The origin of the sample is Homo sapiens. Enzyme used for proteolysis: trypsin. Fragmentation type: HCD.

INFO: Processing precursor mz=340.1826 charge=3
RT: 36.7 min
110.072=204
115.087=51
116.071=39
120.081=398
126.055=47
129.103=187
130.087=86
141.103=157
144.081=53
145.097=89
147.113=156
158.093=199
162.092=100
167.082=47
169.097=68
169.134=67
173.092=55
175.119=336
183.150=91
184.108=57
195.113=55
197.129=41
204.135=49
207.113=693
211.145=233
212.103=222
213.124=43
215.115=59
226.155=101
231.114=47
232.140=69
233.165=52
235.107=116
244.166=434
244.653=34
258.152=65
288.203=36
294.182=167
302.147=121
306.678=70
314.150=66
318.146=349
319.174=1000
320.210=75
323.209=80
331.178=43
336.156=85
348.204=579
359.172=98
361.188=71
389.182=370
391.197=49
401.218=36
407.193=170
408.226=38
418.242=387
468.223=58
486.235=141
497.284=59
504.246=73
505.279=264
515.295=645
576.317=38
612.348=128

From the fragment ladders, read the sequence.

Converting the precursor at m/z 340.1826 (3+) to neutral mass gives 1017.526 Da.

From the C-terminus, the y series, with water plus one proton (19.018) as its origin:
y1 175.119: +156.101 = R
y2 232.140: +57.021 = G
y3 319.174: +87.034 = S
y4 418.242: +99.068 = V
y5 515.295: +97.053 = P
y6 612.348: +97.053 = P
What is left from the last y ion to MH+: 406.19 = a gap, not read here

b series, N-terminal end first, starting from the mass of a proton (1.007):
b2 235.107: +234.100 = a gap, perhaps A + Y, or F + S, or H + P
b3 336.156: +101.049 = T
b4 407.193: +71.037 = A
b5 504.246: +97.053 = P

That gives [234.100]TAPPVSGR; these steps do not settle the rest.

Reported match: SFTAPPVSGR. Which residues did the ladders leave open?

SF accounts for the 234.100 gap (calc. 234.100).
Total: 1017.524 Da calculated, 1017.526 Da from the precursor.

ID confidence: confident, 99%
Fragment annotation: 120.081 imm F, 141.103 AP-CO internal, 145.097 TA-CO internal, 158.093 y1-NH3+, 169.097 AP internal, 169.134 PV-CO internal, 173.092 TA internal, 175.119 y1+, 195.113 PP internal, 197.129 PV internal, 207.113 a2+, 215.115 y2-NH3+, 232.140 y2+, 235.107 b2+, 258.152 y5++, 294.182 PPV internal, 302.147 y3-NH3+, 306.678 y6++, 318.146 b3-H2O+, 319.174 y3+, 336.156 b3+, 389.182 b4-H2O+, 401.218 y4-NH3+, 407.193 b4+, 418.242 y4+, 486.235 b5-H2O+, 497.284 y5-H2O+, 504.246 b5+, 515.295 y5+, 612.348 y6+